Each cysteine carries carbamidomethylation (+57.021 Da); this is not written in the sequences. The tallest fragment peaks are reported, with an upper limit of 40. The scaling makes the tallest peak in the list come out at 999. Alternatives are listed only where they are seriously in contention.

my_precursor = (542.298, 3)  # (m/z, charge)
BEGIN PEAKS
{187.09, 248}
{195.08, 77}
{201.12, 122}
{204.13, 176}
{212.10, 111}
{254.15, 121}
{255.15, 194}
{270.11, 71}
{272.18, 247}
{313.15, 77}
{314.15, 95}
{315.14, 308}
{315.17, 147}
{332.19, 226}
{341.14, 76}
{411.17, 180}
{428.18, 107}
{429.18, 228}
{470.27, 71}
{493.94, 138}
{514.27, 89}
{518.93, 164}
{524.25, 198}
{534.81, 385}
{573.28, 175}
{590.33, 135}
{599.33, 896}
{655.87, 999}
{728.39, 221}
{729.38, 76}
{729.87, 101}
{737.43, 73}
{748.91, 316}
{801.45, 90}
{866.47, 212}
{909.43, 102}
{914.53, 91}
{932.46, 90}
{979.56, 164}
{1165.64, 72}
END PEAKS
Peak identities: 204.13 [y2 +GK], 332.19 [y3 +Q], 728.39 [y7], 534.81 [y10^2 +ALR], 599.33 [y11^2 +E], 655.87 [y12^2 +L], 748.91 [y13^2 +W], 315.14 [b3 +GAW], 315.17 [y3-NH3], 590.33 [y11-H2O^2], 470.27 [int(EALR)]
Sequence: GAWLEALRPLADQGK, 99%
Mods: none
Formula: C73H117N21O21
Monoisotopic mass: 1623.8733 Da
Explained intensity: 51%
Bonds covered: 7 of 14
Protein match: Fatty acid oxygenase-like protein (CTHT_0019380, G0S322)
Residues: 717-731
Order taken from the database: G1-A2, A6-R8, P9-D12, G14-K15

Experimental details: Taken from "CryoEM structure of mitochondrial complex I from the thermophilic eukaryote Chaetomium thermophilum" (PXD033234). This one is from Thermochaetoides thermophila. Sample details: material: purified mitochondrial complex I. Proteins were subjected to digestion with trypsin. Recorded with HCD fragmentation (instrument: Orbitrap Fusion Lumos).